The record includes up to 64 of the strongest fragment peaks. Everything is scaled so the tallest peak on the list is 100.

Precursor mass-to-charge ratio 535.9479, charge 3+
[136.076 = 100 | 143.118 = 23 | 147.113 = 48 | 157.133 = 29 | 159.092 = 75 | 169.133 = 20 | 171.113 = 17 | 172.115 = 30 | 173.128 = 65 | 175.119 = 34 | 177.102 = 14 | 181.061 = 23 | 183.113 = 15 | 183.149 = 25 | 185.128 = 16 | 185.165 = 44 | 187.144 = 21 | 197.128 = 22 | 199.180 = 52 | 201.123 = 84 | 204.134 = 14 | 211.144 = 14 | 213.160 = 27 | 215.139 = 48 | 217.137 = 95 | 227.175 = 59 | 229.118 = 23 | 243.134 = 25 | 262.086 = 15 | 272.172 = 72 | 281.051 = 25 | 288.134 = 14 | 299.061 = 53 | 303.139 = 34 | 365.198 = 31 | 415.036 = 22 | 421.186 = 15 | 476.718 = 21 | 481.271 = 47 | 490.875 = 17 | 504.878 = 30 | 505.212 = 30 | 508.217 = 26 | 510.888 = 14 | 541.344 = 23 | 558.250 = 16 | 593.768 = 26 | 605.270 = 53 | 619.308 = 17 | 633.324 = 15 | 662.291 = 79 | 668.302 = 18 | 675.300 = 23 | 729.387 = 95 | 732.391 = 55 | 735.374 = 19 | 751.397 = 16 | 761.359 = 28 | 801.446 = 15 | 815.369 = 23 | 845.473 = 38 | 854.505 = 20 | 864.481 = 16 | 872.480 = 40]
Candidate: DKEFIVLVGPSGC(+57.02)GK
Confidence: 50%
Other possibilities: DKEFLVLVGPSGC(+57.02)GK (prob. 50%)
I/L variants: identical fragment masses.
Fragment annotation (top candidate):
147.11,y1
204.13,y2
421.19,y4
508.22,y5
605.27,y6
303.14,y6^2
662.29,y7
761.36,y8
633.32,b5
732.39,b6
845.47,b7

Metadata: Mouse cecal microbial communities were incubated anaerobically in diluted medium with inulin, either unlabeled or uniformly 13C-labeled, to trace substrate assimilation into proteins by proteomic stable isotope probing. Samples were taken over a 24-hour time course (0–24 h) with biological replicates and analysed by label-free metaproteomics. The proteins were cleaved with trypsin. Recorded with HCD fragmentation (instrument: Orbitrap Fusion).